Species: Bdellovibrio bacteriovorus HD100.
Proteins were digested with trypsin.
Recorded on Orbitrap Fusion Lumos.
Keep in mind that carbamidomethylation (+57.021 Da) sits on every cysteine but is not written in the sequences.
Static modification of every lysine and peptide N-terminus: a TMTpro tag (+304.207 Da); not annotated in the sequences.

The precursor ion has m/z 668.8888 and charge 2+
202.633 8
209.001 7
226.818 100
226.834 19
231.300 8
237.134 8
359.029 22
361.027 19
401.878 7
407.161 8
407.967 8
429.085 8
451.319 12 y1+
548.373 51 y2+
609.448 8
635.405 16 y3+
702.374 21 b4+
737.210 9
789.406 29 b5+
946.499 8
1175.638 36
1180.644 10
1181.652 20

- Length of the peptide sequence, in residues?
  The peptide is 7 residues long.

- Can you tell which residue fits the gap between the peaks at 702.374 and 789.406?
  For a gap of 87.032, the match is serine (S), with residue mass 87.032.

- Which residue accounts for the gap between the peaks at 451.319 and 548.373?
  Spacing 97.054 -> proline (P), residue mass 97.053.

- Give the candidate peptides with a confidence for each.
  DQGPSPK (90%)

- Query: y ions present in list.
  y1, y2 and y3.

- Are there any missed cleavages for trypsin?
  No, none.

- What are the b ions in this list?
  b4 and b5.

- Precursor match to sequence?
  Since the calculated m/z is 668.8895, the error works out to -1.0 ppm.